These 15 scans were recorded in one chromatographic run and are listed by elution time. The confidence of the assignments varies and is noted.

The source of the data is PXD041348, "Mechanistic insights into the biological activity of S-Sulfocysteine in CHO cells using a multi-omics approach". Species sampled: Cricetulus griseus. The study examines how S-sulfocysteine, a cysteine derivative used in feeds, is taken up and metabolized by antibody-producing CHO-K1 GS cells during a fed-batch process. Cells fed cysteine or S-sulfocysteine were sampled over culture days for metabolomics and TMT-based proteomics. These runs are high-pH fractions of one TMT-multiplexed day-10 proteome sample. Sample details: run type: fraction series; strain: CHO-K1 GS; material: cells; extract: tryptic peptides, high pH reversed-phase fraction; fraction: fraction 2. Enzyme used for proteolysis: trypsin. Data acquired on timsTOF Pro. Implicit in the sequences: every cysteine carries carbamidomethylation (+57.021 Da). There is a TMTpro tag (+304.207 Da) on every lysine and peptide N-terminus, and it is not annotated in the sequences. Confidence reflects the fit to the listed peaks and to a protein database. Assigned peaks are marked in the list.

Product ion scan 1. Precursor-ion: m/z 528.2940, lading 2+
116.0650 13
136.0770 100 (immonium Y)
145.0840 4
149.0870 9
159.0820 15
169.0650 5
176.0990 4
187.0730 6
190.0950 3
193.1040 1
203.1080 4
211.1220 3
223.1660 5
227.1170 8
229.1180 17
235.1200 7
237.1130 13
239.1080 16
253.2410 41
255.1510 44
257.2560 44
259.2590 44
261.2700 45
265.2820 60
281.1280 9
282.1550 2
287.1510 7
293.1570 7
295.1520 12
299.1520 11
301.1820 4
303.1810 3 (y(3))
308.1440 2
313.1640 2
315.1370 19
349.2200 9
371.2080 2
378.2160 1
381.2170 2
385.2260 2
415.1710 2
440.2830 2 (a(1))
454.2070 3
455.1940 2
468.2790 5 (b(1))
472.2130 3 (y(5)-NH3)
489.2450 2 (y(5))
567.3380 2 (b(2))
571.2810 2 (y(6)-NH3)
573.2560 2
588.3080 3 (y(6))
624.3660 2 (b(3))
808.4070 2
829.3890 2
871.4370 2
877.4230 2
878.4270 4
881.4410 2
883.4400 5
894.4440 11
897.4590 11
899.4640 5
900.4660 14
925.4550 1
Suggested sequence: YVGEGAR 90%
Molecular formula: C40[13C]7H75N11[15N]2O14; Calculated mass: 1054.5732 Da; Share of listed intensity explained: 18%; Cleavages seen: 4 of 6; Measured neutral mass: 1054.573 Da

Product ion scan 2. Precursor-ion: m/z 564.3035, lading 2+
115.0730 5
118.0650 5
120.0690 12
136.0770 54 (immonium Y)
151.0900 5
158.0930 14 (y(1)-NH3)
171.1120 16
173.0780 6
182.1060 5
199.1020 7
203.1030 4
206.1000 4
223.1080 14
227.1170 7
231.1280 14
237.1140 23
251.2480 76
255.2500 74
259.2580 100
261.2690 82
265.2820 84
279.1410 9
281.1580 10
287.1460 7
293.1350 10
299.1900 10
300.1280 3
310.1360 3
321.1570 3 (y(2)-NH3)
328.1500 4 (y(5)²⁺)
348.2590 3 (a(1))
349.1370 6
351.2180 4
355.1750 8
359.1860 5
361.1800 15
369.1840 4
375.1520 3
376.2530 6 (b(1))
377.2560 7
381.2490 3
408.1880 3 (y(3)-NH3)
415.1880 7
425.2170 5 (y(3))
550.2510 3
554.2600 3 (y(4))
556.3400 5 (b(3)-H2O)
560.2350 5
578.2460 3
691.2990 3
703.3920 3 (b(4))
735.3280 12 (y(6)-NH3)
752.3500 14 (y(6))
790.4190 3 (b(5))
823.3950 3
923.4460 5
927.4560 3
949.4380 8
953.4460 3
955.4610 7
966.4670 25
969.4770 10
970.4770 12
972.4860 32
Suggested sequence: APTESYR 90%
Molecular formula: C43[13C]7H79N11[15N]2O16; Calculated mass: 1126.5943 Da; Share of listed intensity explained: 15%; Cleavages seen: 5 of 6; Measured neutral mass: 1126.592 Da

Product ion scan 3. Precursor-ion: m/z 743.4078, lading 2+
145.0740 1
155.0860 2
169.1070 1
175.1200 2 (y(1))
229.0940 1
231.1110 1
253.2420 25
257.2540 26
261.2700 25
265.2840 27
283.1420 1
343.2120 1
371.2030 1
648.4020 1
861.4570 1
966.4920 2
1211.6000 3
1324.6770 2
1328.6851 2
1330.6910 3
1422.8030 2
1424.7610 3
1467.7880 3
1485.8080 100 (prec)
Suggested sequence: SAGGVAGGPAAGPGR 60%
Measured neutral mass: 1484.801 Da

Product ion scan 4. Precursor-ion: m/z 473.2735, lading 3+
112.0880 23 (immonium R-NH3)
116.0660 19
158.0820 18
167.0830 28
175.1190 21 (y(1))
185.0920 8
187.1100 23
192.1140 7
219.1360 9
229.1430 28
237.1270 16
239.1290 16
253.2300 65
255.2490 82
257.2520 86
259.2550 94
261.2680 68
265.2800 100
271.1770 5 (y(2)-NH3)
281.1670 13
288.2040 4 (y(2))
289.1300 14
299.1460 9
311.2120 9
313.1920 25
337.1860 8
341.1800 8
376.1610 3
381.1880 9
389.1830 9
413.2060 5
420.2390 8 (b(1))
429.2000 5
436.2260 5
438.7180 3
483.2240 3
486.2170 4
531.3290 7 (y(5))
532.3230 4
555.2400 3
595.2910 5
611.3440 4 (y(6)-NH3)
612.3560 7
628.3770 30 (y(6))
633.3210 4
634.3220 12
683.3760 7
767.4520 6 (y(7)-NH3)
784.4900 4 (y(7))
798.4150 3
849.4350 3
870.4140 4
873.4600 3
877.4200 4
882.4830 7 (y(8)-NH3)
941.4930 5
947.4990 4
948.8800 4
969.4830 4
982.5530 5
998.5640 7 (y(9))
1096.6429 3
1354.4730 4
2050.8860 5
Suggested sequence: DVDRPSGVIR 90%
Molecular formula: C54[13C]7H105N17[15N]2O19; Calculated mass: 1416.8010 Da; Share of listed intensity explained: 12%; Cleavages seen: 6 of 9; Measured neutral mass: 1416.799 Da

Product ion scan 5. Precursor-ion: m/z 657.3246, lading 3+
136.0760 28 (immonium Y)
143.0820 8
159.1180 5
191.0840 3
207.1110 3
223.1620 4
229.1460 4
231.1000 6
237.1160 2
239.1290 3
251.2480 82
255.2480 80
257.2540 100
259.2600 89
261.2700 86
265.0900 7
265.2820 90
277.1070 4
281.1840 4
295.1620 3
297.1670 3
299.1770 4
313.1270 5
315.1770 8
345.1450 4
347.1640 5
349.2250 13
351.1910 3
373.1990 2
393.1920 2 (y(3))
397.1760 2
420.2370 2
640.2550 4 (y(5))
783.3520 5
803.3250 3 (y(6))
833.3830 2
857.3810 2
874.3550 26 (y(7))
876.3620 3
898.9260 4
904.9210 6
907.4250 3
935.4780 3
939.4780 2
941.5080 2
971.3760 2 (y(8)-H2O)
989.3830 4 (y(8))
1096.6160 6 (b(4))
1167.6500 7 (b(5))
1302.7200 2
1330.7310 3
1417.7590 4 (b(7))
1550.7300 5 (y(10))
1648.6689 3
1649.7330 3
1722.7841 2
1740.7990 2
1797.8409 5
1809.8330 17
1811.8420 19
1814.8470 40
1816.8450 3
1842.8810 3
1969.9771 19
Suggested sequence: DKEDAYSCSMR 90%
Molecular formula: C69[13C]14H134N18[15N]4O28S2; Calculated mass: 1968.9530 Da; Share of listed intensity explained: 10%; Cleavages seen: 7 of 10; Protein match: Leucine-rich PPR motif-containing protein, mitochondrial (Lrpprc, G3GV47); Position in protein: 1314-1324; Measured neutral mass: 1968.952 Da

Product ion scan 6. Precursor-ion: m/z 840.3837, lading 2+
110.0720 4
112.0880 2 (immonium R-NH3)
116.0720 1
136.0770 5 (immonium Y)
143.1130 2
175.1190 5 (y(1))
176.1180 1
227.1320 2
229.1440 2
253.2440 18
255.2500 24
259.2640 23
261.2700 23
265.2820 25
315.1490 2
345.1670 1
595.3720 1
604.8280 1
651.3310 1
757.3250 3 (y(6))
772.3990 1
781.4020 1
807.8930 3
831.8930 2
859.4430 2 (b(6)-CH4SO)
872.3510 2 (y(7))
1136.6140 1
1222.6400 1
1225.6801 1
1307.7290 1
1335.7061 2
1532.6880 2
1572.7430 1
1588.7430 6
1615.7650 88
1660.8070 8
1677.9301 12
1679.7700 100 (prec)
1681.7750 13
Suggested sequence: M[+15.9949]AGIDDCYTSAR 90%
Molecular formula: C62[13C]7H111N17[15N]2O25S2; Calculated mass: 1678.7615 Da; Share of listed intensity explained: 30%; Cleavages seen: 3 of 11; Measured neutral mass: 1678.753 Da

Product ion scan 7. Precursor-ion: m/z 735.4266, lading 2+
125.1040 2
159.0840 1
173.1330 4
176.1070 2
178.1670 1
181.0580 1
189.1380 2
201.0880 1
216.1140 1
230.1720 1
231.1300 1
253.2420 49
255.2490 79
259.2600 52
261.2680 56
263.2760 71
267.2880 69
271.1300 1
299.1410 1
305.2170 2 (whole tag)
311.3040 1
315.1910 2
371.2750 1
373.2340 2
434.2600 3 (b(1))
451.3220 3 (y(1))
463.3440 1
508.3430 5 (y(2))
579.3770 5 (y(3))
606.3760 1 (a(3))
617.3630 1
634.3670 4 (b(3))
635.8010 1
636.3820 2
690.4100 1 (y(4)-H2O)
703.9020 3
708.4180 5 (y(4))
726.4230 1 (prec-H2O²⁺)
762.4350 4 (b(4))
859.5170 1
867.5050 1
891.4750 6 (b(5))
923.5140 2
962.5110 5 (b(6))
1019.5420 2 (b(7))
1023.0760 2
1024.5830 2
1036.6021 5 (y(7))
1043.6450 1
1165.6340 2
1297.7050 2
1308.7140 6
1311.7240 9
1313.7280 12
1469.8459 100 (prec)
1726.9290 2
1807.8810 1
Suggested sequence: ESLQEAGK 90%
Molecular formula: C51[13C]14H110N12[15N]4O21; Calculated mass: 1468.8383 Da; Share of listed intensity explained: 25%; Cleavages seen: 6 of 7; Protein match: Monocarboxylate transporter 1 (Slc16a1, G3IDS7); Position in protein: 212-219; Measured neutral mass: 1468.839 Da

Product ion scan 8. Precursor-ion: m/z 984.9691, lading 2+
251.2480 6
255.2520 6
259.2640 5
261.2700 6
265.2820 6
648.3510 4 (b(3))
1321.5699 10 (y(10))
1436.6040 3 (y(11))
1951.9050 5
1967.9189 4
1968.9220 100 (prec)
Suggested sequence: LDDPSCPRPECYR 60%
Measured neutral mass: 1967.924 Da

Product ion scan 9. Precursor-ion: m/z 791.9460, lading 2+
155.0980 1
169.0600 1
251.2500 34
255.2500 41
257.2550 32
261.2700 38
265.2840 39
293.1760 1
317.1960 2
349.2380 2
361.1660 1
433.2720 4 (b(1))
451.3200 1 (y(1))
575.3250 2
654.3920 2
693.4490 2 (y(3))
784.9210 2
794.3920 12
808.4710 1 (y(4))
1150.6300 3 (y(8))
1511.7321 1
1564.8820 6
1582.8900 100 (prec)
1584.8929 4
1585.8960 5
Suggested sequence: QPTGSDELK 90%
Molecular formula: C56[13C]14H117N13[15N]4O23; Calculated mass: 1581.8859 Da; Share of listed intensity explained: 33%; Cleavages seen: 4 of 8; Measured neutral mass: 1581.877 Da

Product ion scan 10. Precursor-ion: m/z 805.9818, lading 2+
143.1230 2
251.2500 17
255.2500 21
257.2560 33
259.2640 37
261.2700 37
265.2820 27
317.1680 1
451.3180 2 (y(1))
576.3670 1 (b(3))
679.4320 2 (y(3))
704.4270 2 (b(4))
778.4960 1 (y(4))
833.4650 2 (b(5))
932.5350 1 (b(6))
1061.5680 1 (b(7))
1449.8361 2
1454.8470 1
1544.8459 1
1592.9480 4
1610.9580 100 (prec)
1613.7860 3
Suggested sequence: TGLQEVEVK 90%
Molecular formula: C59[13C]14H125N13[15N]4O22; Calculated mass: 1609.9536 Da; Share of listed intensity explained: 38%; Cleavages seen: 6 of 8; Measured neutral mass: 1609.949 Da

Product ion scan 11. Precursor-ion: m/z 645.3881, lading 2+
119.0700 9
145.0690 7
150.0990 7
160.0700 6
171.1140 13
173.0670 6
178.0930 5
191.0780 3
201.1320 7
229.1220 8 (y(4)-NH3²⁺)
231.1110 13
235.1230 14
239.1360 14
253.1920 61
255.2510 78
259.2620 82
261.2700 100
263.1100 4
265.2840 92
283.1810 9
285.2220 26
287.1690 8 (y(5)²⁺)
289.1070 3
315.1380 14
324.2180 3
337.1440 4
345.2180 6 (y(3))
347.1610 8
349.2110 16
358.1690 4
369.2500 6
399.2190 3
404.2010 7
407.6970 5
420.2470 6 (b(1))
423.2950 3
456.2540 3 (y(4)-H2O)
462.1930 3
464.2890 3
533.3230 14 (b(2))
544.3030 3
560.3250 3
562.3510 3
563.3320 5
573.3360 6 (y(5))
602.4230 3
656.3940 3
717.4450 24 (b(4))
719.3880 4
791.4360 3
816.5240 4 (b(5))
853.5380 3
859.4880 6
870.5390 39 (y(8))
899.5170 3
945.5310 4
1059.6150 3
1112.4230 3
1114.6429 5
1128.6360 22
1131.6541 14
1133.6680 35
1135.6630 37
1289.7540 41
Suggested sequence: DLLAVEAVR 90%
Molecular formula: C51[13C]7H101N13[15N]2O17; Calculated mass: 1288.7675 Da; Share of listed intensity explained: 12%; Cleavages seen: 5 of 8; Measured neutral mass: 1288.762 Da

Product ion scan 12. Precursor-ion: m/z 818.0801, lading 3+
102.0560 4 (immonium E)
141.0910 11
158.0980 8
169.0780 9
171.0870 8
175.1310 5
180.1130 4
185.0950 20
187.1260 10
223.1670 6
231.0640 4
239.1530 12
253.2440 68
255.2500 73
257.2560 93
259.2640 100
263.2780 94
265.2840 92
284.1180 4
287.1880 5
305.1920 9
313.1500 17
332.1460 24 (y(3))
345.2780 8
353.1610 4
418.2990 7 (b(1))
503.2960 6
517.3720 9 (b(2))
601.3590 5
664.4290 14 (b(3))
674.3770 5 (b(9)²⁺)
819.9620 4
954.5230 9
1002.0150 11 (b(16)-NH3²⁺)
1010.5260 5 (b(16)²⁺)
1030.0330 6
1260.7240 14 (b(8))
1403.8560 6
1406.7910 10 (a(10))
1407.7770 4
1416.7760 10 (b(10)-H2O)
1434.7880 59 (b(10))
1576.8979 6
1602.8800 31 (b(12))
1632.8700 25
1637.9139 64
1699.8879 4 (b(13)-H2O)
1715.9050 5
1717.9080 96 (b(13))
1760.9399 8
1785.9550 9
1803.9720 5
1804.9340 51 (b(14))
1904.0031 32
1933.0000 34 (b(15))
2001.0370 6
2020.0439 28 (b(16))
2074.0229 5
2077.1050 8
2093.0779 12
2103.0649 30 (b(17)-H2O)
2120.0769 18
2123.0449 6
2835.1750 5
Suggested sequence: LVFPERVDSSPADSQSTPSE 99%
Molecular formula: C99[13C]7H167N25[15N]2O39; Calculated mass: 2451.2090 Da; Share of listed intensity explained: 33%; Cleavages seen: 12 of 19; Protein match: TIP41-like protein (Tiprl, A0A3L7HK70); Position in protein: 252-271; Measured neutral mass: 2451.218 Da

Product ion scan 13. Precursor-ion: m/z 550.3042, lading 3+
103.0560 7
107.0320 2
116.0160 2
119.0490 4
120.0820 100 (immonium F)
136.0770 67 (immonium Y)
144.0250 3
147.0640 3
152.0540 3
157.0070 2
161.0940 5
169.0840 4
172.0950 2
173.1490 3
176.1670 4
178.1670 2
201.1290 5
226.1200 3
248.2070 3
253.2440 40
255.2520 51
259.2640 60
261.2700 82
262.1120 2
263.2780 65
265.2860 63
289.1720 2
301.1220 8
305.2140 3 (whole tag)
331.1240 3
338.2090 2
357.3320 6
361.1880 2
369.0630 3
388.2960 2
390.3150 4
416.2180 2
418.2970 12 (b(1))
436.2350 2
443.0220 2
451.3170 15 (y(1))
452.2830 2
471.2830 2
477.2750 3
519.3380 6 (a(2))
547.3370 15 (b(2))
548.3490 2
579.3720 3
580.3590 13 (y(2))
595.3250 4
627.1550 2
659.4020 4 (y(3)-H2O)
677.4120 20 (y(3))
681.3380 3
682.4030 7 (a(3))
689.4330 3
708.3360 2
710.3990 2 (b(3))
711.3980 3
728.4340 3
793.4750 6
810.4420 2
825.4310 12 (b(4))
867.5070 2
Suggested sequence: LEYDFPEK 99%
Molecular formula: C65[13C]14H119N11[15N]4O22; Calculated mass: 1647.9005 Da; Share of listed intensity explained: 35%; Cleavages seen: 7 of 7; Measured neutral mass: 1647.891 Da

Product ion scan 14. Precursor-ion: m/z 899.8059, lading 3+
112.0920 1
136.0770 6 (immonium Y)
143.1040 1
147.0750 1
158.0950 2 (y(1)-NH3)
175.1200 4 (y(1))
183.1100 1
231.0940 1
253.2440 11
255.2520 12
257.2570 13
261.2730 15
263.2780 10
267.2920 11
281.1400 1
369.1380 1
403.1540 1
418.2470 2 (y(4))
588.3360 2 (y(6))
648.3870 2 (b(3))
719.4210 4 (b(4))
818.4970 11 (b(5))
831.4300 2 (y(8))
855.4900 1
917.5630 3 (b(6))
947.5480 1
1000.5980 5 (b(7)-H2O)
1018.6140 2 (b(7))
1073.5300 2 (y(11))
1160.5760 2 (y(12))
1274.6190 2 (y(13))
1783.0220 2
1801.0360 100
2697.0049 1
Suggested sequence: LTEAVVTEYLNSGNANEAVSGVR 99%
Molecular formula: C109[13C]7H190N30[15N]2O41; Calculated mass: 2696.3942 Da; Share of listed intensity explained: 21%; Cleavages seen: 12 of 22; Measured neutral mass: 2696.396 Da

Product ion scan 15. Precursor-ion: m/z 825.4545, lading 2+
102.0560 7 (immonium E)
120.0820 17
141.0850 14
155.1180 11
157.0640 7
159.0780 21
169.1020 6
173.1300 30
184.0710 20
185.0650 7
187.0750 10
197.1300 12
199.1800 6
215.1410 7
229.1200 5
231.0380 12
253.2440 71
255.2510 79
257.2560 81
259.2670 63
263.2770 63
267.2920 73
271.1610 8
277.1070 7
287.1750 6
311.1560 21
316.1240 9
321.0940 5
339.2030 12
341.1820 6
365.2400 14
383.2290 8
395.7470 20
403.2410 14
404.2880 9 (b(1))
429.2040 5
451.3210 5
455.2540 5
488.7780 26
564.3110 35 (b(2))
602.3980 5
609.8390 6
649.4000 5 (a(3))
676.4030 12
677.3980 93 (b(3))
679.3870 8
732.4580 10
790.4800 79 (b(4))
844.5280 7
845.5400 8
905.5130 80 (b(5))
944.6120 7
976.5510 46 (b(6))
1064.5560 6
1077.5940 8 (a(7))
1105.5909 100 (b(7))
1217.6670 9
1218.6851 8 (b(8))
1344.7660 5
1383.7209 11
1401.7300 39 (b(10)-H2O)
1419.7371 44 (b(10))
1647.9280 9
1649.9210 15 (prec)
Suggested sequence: VCIIDAEINSIV 99%
Molecular formula: C66[13C]7H125N15[15N]2O23S; Calculated mass: 1648.9030 Da; Share of listed intensity explained: 39%; Cleavages seen: 9 of 11; Measured neutral mass: 1648.894 Da